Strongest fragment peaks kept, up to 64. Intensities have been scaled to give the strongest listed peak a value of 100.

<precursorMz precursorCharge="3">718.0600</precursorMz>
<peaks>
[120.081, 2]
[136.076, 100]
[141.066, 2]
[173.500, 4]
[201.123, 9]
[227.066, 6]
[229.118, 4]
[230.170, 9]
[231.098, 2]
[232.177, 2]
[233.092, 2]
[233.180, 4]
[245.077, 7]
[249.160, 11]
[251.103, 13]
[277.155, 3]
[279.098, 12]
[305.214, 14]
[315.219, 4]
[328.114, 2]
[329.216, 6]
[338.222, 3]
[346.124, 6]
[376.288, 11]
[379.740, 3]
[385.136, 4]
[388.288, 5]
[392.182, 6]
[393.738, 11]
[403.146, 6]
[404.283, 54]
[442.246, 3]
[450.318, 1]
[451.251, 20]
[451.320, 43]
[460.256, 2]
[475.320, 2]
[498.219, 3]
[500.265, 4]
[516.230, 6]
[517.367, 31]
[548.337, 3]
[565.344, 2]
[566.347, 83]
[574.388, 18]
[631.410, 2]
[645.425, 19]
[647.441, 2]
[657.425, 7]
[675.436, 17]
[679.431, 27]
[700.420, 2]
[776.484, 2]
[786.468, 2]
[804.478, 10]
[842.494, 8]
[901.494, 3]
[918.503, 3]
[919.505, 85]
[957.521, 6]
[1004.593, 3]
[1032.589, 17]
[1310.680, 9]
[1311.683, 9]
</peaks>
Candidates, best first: {"[TMTpro]-VLGTEDLYDYIDK[TMTpro]": 0.99}
Molecular formula: C86[13C]14H156N16[15N]4O31; Calculated mass: 2151.1596 Da; Precursor error: -0.7 ppm; Share of listed intensity explained: 83%; Observed mass: 2151.158 Da; Order not fixed by the main ion series: none
Interpreted peaks:
mz,ion
136.076,immonium Y
201.123,DL-CO internal
227.066,ED-H2O internal
229.118,DL internal
231.098,TE internal
245.077,ED internal
249.160,LY-CO internal
251.103,YD-CO internal
277.155,LY internal
279.098,YD internal
305.214,cleaved tag
328.114,TED-H2O internal
346.124,TED internal
376.288,a(1)
392.182,DLY internal
403.146,GTED internal
404.283,b(1)
451.320,y(1)
517.367,b(2)
548.337,y(2)-H2O
566.347,y(2)
574.388,b(3)
647.441,a(4)
657.425,b(4)-H2O
675.436,b(4)
679.431,y(3)
776.484,a(5)
786.468,b(5)-H2O
804.478,b(5)
842.494,y(4)
901.494,b(6)-H2O
919.505,b(6)
957.521,y(5)
1004.593,a(7)
1032.589,b(7)
1310.680,b(9)
1311.683,b(9) 13C

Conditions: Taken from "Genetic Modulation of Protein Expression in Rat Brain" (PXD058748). Sample from Rattus norvegicus. Recorded for this sample: material: whole brain. Proteolysis was carried out with trypsin. Fragmentation: HCD; instrument: Orbitrap Fusion.